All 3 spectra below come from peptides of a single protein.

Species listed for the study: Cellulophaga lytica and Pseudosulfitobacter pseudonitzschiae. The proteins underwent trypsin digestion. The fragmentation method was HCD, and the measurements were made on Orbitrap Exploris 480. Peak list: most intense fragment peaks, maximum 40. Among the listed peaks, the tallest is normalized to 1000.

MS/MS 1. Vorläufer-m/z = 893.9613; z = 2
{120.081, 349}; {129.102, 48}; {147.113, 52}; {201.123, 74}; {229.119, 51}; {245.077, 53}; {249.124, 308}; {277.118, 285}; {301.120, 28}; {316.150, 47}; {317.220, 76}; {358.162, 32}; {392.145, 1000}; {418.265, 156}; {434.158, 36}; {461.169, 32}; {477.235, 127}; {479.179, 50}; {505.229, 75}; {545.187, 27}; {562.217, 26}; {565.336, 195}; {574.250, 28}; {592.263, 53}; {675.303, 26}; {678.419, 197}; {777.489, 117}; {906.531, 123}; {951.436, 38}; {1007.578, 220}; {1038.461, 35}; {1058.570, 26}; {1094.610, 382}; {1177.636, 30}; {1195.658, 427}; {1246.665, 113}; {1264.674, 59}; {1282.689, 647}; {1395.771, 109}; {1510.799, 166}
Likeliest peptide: FEDLSTSTEVLFTGIK (99%)
Fragment annotation:
{120.081, 349} = immonium F; {129.102, 48} = y1-H2O; {147.113, 52} = y1; {201.123, 74} = internal-LS; {229.119, 51} = internal-DL; {245.077, 53} = internal-ED; {249.124, 308} = a2; {277.118, 285} = b2; {301.120, 28} = ?; {316.150, 47} = internal-DLS; {317.220, 76} = y3; {358.162, 32} = internal-EDL; {392.145, 1000} = b3; {418.265, 156} = y4; {434.158, 36} = ?; {461.169, 32} = ?; {477.235, 127} = a4; {479.179, 50} = ?; {505.229, 75} = b4; {545.187, 27} = ?; {562.217, 26} = ?; {565.336, 195} = y5; {574.250, 28} = b5-H2O; {592.263, 53} = b5; {675.303, 26} = b6-H2O; {678.419, 197} = y6; {777.489, 117} = y7; {906.531, 123} = y8; {951.436, 38} = ?; {1007.578, 220} = y9; {1038.461, 35} = ?; {1058.570, 26} = ?; {1094.610, 382} = y10; {1177.636, 30} = y11-H2O; {1195.658, 427} = y11; {1246.665, 113} = ?; {1264.674, 59} = y12-H2O; {1282.689, 647} = y12; {1395.771, 109} = y13; {1510.799, 166} = y14

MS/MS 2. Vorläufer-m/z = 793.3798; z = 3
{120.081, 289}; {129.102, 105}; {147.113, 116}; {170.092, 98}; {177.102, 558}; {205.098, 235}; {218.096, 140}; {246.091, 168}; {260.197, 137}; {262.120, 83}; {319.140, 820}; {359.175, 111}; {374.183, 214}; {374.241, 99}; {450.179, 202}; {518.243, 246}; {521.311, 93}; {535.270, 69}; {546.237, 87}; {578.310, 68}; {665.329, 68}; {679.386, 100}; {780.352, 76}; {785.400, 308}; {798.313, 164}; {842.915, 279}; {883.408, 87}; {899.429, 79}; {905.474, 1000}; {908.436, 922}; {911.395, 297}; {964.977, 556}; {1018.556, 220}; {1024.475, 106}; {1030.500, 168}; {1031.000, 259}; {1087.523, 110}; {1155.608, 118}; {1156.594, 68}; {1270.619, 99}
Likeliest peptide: GFNMIMDGELDHLPESAFNLK (99%)
Fragment annotation:
{120.081, 289} = immonium F; {129.102, 105} = y1-H2O; {147.113, 116} = y1; {170.092, 98} = ?; {177.102, 558} = a2; {205.098, 235} = b2; {218.096, 140} = internal-NM-CO; {246.091, 168} = internal-NM; {260.197, 137} = y2; {262.120, 83} = internal-FN; {319.140, 820} = b3; {359.175, 111} = internal-NMI; {374.183, 214} = ?; {374.241, 99} = y3; {450.179, 202} = b4; {518.243, 246} = ?; {521.311, 93} = y4; {535.270, 69} = ?; {546.237, 87} = b5-NH3; {578.310, 68} = y10^2; {665.329, 68} = ?; {679.386, 100} = y6; {780.352, 76} = ?; {785.400, 308} = y14^2; {798.313, 164} = ?; {842.915, 279} = y15^2; {883.408, 87} = ?; {899.429, 79} = y16-H2O^2; {905.474, 1000} = y8; {908.436, 922} = y16^2; {911.395, 297} = ?; {964.977, 556} = y17^2; {1018.556, 220} = y9; {1024.475, 106} = ?; {1030.500, 168} = y18^2; {1031.000, 259} = y18^2+i; {1087.523, 110} = y19^2; {1155.608, 118} = y10; {1156.594, 68} = ?; {1270.619, 99} = ?

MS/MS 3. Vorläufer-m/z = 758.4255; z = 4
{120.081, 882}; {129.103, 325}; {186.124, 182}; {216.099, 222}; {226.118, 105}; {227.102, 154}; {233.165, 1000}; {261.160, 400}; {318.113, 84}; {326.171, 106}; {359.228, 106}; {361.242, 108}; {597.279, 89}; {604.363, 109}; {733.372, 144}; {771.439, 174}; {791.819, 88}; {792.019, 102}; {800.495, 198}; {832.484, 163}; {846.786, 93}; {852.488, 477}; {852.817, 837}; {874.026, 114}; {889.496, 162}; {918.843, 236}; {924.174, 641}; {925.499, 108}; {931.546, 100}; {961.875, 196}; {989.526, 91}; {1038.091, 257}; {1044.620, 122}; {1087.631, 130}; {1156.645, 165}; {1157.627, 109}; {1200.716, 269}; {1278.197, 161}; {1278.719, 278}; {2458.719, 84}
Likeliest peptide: FLSQPFHVAEQFTGLKGVLVDIKDTIK (99%)
Fragment annotation:
{120.081, 882} = immonium F; {129.103, 325} = y1-H2O; {186.124, 182} = internal-KG; {216.099, 222} = internal-SQ; {226.118, 105} = internal-QP; {227.102, 154} = ?; {233.165, 1000} = a2; {261.160, 400} = b2; {318.113, 84} = ?; {326.171, 106} = ?; {359.228, 106} = y6^2; {361.242, 108} = y3; {597.279, 89} = ?; {604.363, 109} = y5; {733.372, 144} = ?; {771.439, 174} = ?; {791.819, 88} = ?; {792.019, 102} = ?; {800.495, 198} = y15^2; {832.484, 163} = y7; {846.786, 93} = ?; {852.488, 477} = b23^3; {852.817, 837} = b23^3+i; {874.026, 114} = y16^2; {889.496, 162} = ?; {918.843, 236} = ?; {924.174, 641} = y25^3; {925.499, 108} = ?; {931.546, 100} = y8; {961.875, 196} = y26^3; {989.526, 91} = ?; {1038.091, 257} = y19^2; {1044.620, 122} = y9; {1087.631, 130} = y20^2; {1156.645, 165} = ?; {1157.627, 109} = b21^2; {1200.716, 269} = y11; {1278.197, 161} = b23^2; {1278.719, 278} = ?; {2458.719, 84} = ?

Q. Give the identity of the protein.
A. ATP synthase subunit beta (atpD, F0RER9, Cellulophaga lytica).

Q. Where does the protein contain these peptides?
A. FEDLSTSTEVLFTGIK (123-138), FLSQPFHVAEQFTGLKGVLVDIKDTIK (438-464), GFNMIMDGELDHLPESAFNLK (465-485).

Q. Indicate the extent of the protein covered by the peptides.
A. 64 out of 502 residues (13%).